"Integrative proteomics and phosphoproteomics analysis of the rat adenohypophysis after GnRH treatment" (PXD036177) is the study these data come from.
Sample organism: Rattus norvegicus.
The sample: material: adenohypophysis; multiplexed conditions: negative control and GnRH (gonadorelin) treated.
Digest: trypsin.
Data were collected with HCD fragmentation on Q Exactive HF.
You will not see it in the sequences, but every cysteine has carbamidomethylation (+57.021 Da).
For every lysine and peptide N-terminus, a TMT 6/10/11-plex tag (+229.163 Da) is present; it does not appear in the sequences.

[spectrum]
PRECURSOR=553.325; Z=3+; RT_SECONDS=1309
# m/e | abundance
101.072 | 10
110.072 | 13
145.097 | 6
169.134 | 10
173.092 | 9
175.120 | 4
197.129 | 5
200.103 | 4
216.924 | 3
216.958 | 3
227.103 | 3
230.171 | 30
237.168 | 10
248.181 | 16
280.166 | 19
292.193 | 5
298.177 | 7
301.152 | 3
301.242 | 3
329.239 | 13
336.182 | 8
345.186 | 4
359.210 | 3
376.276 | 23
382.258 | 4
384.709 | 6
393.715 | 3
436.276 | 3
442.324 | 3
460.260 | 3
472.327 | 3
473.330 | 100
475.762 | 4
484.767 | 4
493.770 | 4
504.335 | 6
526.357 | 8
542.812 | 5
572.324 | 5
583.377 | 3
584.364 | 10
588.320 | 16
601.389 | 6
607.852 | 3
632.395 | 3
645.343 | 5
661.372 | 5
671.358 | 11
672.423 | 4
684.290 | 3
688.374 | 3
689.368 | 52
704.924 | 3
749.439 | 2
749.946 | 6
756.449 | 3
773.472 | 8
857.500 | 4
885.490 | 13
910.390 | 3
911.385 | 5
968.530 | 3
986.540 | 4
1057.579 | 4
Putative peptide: ETQTPVTAQPK
Estimated probability: 0.99
Lower-ranked matches: n/a
Intensity explained: 70%
Measured neutral mass: 1656.953 Da
Peak annotations: 376.276 [y1]; 473.330 [y2]; 237.168 [y2^2]; 601.389 [y3]; 672.423 [y4]; 773.472 [y5]; 359.210 [b1]; 460.260 [b2]; 588.320 [b3]; 689.368 [b4]; 885.490 [b6]; 986.540 [b7]; 1057.579 [b8]; 583.377 [y3-H2O]; 584.364 [y3-NH3]; 756.449 [y5-NH3]; 671.358 [b4-H2O]; 968.530 [b7-H2O]; 661.372 [a4]; 857.500 [a6]; 145.097 [int(TA-CO)]; 169.134 [int(PV-CO)]; 173.092 [int(TA)]; 197.129 [int(PV)]; 200.103 [int(AQ)]; 280.166 [int(TPV-H2O)]; 298.177 [int(TPV)]; 301.152 [int(TAQ)]; 101.072 [immonium Q]; 230.171 [cleaved tag]